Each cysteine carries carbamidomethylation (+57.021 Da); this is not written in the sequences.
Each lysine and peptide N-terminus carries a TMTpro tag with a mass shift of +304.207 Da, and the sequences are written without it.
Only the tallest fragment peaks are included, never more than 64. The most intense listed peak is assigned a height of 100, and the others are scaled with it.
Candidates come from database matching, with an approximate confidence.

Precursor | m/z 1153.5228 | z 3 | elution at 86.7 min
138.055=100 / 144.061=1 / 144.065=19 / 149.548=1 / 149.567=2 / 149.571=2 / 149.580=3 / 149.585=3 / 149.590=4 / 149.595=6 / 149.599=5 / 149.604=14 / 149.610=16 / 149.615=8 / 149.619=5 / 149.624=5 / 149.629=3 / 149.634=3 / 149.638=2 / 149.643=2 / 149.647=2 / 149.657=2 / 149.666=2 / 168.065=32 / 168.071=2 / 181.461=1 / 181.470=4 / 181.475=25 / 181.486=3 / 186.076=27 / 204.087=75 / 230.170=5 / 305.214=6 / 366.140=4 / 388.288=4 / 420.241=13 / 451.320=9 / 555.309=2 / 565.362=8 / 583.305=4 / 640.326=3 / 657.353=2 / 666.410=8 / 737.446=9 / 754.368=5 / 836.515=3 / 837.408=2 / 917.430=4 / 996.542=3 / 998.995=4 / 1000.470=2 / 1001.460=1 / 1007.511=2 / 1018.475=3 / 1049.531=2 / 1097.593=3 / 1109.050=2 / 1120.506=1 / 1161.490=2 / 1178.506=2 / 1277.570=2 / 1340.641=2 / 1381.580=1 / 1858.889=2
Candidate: DYGNYTCVATNK carrying about 1445 Da of N-glycan of unsettled composition (prob. 90%)
Peak annotations:
y1 451.320
y2 565.362
y3 666.410
y4 737.446
y5 836.515
y6 996.542
y7 1097.593
b1 420.241
b2 583.305
b3 640.326
b4 754.368
b5 917.430
b6 1018.475
b7 1178.506
b8 1277.570
b6-H2O 1000.470
b6-NH3 1001.460
b7-NH3 1161.490
a2 555.309
HexNAc fragment 138.055
HexNAc fragment 144.065
HexNAc-2H2O 168.065
HexNAc-H2O 186.076
HexNAc 204.087
HexHexNAc 366.140
Y0^2 1007.511
Y1^2 1109.050
whole tag 305.214

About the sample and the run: Species listed for the study: Homo sapiens and Mus musculus. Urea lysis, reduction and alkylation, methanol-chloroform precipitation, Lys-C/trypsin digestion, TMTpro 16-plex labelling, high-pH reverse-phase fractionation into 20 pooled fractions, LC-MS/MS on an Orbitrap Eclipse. Enzyme: trypsin. MS2 spectra: HCD, acquired on Orbitrap Eclipse.